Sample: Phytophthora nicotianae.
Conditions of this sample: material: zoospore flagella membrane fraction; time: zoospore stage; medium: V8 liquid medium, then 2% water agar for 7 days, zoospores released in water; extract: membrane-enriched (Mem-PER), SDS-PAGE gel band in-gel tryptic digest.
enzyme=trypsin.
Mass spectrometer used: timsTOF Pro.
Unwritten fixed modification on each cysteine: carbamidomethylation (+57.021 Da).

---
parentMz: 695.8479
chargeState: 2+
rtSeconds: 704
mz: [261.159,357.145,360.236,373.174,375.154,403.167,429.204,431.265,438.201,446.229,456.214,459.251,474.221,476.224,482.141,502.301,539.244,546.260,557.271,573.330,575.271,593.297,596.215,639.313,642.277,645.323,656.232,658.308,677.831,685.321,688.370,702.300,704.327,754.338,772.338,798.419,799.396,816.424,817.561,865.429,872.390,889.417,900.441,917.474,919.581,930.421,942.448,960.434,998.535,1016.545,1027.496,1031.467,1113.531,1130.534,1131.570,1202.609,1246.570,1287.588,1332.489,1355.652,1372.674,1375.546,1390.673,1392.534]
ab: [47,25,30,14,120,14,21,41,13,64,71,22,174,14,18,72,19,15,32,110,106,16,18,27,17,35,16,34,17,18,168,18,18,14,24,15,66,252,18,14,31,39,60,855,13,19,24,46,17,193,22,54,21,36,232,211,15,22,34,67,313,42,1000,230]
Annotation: 261.159: y2; 357.145: b4-18; 373.174: internal SADV; 375.154: b4; 431.265: y4; 446.229: a5; 456.214: b5-18; 474.221: b5; 502.301: y5; 575.271: b6; 593.297: y12-17(2+); 645.323: y13(2+); 685.321: b7-18; 688.370: y7; 798.419: y8-18; 799.396: y8-17; 816.424: y8; 900.441: y9-17; 917.474: y9; 960.434: b10; 998.535: y10-18; 1016.545: y10; 1031.467: b11; 1130.534: b12; 1131.570: y11; 1202.609: y12
Putative peptide: TSADVTQDAAAVNK 0.99
Mods: none
Elemental formula: C56H95N17O24
Calculated mass: 1389.6736 Da
Precursor error: +5.5 ppm
Bond coverage: 11 of 13
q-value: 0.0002
Cleavage: one end was not made by the enzyme
Residues whose order the peaks leave open: D8-A9, N13-K14